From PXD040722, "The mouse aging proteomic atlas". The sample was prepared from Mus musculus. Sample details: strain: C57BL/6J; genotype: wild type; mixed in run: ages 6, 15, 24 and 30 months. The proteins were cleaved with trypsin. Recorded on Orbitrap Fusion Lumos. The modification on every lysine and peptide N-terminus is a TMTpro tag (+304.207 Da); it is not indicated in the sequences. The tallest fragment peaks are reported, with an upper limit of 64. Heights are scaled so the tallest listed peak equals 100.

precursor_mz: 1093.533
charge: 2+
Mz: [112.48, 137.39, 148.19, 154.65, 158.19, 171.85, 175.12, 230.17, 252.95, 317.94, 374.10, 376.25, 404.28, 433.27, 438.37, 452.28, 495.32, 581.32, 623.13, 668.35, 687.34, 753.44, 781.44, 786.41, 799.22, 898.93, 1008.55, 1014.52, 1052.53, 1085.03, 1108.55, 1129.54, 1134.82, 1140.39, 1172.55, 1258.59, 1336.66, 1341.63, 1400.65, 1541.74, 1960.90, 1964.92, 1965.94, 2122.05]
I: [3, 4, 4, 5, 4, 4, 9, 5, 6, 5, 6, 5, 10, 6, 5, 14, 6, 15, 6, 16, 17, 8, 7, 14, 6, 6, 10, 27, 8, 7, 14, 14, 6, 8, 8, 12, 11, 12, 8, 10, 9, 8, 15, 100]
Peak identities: 1014.52 [y10], 687.34 [y7], 668.35 [b3], 581.32 [b2], 786.41 [y8], 1108.55 [b7-CH4SO], 1129.54 [y11], 452.28 [b1], 1258.59 [y12], 1341.63 [y13-CH4SO], 1336.66 [b9-CH4SO], 1541.74 [y15-CH4SO], 175.12 [y1], 1400.65 [b9], 753.44 [a4], 1172.55 [b7], 781.44 [b4]
Top candidate: FESIM[Oxidation]EDVEVGPGETAR (confidence 0.99)
Modifications: oxidation on M5 | Theoretical neutral mass: 2185.0534 Da | Bonds covered: 10 of 16 | Protein match: Striated muscle-specific serine/threonine-protein kinase (Speg, Q62407) | Organism: Mus musculus | Stretches of unproven order: V8-E9, G11-A16